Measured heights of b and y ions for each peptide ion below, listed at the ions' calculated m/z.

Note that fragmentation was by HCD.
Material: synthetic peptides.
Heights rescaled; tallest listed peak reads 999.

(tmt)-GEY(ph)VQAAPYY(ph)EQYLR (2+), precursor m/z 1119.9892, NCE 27
175.1190 (I=330) y1
287.1917 (I=110) b1
288.2030 (I=120) y2
416.2343 (I=220) b2
451.2664 (I=90) y3
579.3250 (I=160) y4
659.2639 (I=130) b3
708.3675 (I=80) y5
758.3323 (I=210) b4
886.3909 (I=290) b5
951.3972 (I=50) y6
957.4280 (I=450) b6
1028.4651 (I=999) b7
1211.5133 (I=729) y8
1282.5504 (I=260) y9
1288.5812 (I=40) b9
1353.5875 (I=140) y10
1531.6108 (I=20) b10
1580.7145 (I=50) y12
1660.6534 (I=40) b11

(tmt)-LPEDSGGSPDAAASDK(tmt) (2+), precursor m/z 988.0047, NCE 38
343.2543 (I=999) b1
376.2757 (I=849) y1
440.3070 (I=20) b2
491.3027 (I=90) y2
569.3496 (I=50) b3
578.3347 (I=160) y3
649.3718 (I=140) y4
684.3766 (I=200) b4
720.4089 (I=80) y5
771.4086 (I=20) b5
791.4460 (I=190) y6
816.8812 (I=10) y15 2+
828.4301 (I=20) b6
885.4515 (I=30) b7
906.4730 (I=10) y7
972.4836 (I=50) b8
1003.5258 (I=140) y8
1090.5577 (I=20) y9
1147.5792 (I=20) y10
1184.5632 (I=40) b10
1204.6007 (I=20) y11
1255.6003 (I=10) b11
1291.6327 (I=40) y12
1326.6375 (I=10) b12
1406.6597 (I=10) y13
1632.7550 (I=20) y15

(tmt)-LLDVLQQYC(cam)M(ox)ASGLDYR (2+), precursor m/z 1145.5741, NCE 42
175.1190 (I=190) y1
338.1823 (I=999) y2
343.2543 (I=350) b1
453.2092 (I=20) y3
456.3383 (I=150) b2
571.3653 (I=769) b3
623.3148 (I=40) y5
670.4337 (I=240) b4
710.3468 (I=30) y6
781.3839 (I=40) y7
783.5178 (I=120) b5
911.5764 (I=70) b6
1039.6349 (I=40) b7
1202.6982 (I=10) b8

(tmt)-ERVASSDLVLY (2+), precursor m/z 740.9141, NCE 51
182.0812 (I=140) y1
295.1652 (I=20) y2
359.2128 (I=210) b1
386.7294 (I=50) b5 2+
430.2454 (I=90) b6 2+
487.7589 (I=739) b7 2+
515.3139 (I=180) b2
614.3823 (I=40) b3
685.4194 (I=40) b4
772.4515 (I=30) b5
859.4835 (I=130) b6
974.5104 (I=999) b7

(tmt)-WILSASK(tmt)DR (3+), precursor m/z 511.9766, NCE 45
175.1190 (I=999) y1
290.1459 (I=50) y2
403.2401 (I=20) y5 2+
416.2495 (I=809) b1
446.7561 (I=30) y6 2+
503.2982 (I=60) y7 2+
529.3336 (I=649) b2
559.8402 (I=80) y8 2+
642.4177 (I=190) b3
647.4038 (I=10) y3
680.4055 (I=50) b8 2+
729.4497 (I=110) b4
734.4358 (I=50) y4
800.4868 (I=40) b5
805.4730 (I=40) y5
887.5188 (I=40) b6
892.5049 (I=190) y6
1005.5891 (I=220) y7
1118.6731 (I=130) y8

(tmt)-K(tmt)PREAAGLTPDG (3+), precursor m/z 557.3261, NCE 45
191.0663 (I=120) y2
288.1190 (I=849) y3
294.2177 (I=70) b1 2+
342.7441 (I=10) b2 2+
389.1667 (I=40) y4
420.7946 (I=70) b3 2+
485.3159 (I=90) b4 2+
520.8345 (I=100) b5 2+
556.3530 (I=230) b6 2+
584.8638 (I=999) b7 2+
587.4281 (I=240) b1
641.4058 (I=180) b8 2+
691.9296 (I=10) b9 2+
1111.6989 (I=10) b6
1168.7202 (I=100) b7

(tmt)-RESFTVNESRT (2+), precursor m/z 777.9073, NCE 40
120.0655 (I=40) y1
276.1666 (I=100) y2
363.1987 (I=999) y3
386.2713 (I=360) b1
425.7346 (I=180) b5 2+
475.2689 (I=120) b6 2+
492.2412 (I=60) y4
515.3139 (I=90) b2
532.2903 (I=300) b7 2+
596.8116 (I=200) b8 2+
602.3459 (I=40) b3
606.2842 (I=60) y5
640.3276 (I=100) b9 2+
705.3526 (I=170) y6
718.3782 (I=140) b10 2+
749.4144 (I=40) b4
850.4620 (I=100) b5
949.5305 (I=60) b6
953.4687 (I=30) y8
1040.5007 (I=80) y9
1063.5734 (I=100) b7
1169.5433 (I=100) y10
1192.6160 (I=100) b8
1279.6479 (I=100) b9

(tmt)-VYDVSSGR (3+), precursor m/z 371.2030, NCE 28
175.1190 (I=180) y1
232.1404 (I=40) y2
319.1725 (I=130) y3
406.2045 (I=999) y4
492.3019 (I=310) b2
505.2729 (I=220) y5
607.3289 (I=629) b3
620.2998 (I=250) y6

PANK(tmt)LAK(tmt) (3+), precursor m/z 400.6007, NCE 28
169.0972 (I=200) b2
283.1401 (I=110) b3
320.7026 (I=919) b4 2+
376.2757 (I=699) y1
377.2447 (I=170) b5 2+
412.7632 (I=70) b6 2+
447.3128 (I=669) y2
459.3311 (I=160) y4 2+
516.3525 (I=999) y5 2+
551.8711 (I=799) y6 2+
560.3969 (I=390) y3

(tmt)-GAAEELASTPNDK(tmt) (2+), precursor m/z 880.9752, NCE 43
287.1917 (I=330) b1
358.2288 (I=470) b2
376.2757 (I=919) y1
429.2659 (I=370) b3
491.3027 (I=150) y2
558.3085 (I=619) b4
605.3456 (I=70) y3
687.3511 (I=999) b5
702.3984 (I=609) y4
800.4351 (I=450) b6
803.4460 (I=70) y5
871.4723 (I=300) b7
890.4781 (I=90) y6
958.5043 (I=140) b8
961.5152 (I=70) y7
1059.5520 (I=40) b9
1074.5992 (I=30) y8

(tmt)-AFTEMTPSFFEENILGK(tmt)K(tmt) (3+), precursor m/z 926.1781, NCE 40
301.2073 (I=519) b1
376.2757 (I=519) y1
395.7812 (I=100) y3 2+
448.2757 (I=310) b2
452.3232 (I=110) y4 2+
508.8653 (I=60) y5 2+
549.3234 (I=300) b3
565.8867 (I=70) y6 2+
630.4080 (I=80) y7 2+
678.3660 (I=999) b4
694.9293 (I=30) y8 2+
733.5336 (I=80) y2
790.5551 (I=509) y3
809.4065 (I=589) b5
903.6392 (I=340) y4
910.4542 (I=649) b6
934.0401 (I=50) y12 2+
1016.7232 (I=80) y5
1094.5389 (I=150) b8
1130.7661 (I=80) y6
1241.6074 (I=50) b9
1259.8087 (I=40) y7
1388.8513 (I=20) y8